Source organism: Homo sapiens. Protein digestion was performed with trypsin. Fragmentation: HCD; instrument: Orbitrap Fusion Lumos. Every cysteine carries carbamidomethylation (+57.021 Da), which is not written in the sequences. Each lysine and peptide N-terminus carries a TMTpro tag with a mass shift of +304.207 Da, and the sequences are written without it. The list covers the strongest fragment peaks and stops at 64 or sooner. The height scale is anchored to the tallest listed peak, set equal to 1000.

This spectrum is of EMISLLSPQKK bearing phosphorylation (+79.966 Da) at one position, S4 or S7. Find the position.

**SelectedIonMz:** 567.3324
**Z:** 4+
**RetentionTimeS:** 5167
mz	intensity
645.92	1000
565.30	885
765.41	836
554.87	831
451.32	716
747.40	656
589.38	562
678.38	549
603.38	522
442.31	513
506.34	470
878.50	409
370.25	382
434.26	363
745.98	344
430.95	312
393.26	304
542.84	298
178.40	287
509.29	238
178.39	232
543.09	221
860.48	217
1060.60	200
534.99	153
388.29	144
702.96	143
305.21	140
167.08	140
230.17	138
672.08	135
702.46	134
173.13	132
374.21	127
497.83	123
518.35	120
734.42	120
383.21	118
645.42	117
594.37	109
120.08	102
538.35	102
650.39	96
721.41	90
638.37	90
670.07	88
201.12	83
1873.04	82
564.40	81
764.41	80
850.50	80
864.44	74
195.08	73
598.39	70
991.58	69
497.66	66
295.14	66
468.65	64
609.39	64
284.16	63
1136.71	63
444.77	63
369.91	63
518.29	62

Localized to S7: EMISLLS[Phospho]PQKK. A fit to y5(2+) at 638.37, b4 at 765.41 and b5 at 878.50 is obtained with S7 and not with S4.

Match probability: 0.99
Labelled peaks: 645.92 [y6-98(2+)]; 565.30 [b2]; 765.41 [b4]; 554.87 [y4(2+)]; 451.32 [y1]; 747.40 [b4-18]; 589.38 [y5-98(2+)]; 678.38 [b3]; 442.31 [y2(2+)]; 506.34 [y3(2+)]; 878.50 [b5]; 370.25 [y4(3+)]; 434.26 [b1]; 745.98 [y8-98(2+)]; 542.84 [precursor-98(4+)]; 543.09 [precursor-98(4+) isotope]; 860.48 [b5-18]; 1060.60 [b7-98]; 702.96 [y7-98(2+) isotope]; 305.21 [intact tag]; 702.46 [y7-98(2+)]; 173.13 [int IS-28]; 497.83 [y3-17(2+)]; 650.39 [a3]; 638.37 [y5(2+)]; 201.12 [int IS]; 850.50 [a5]; 991.58 [b6]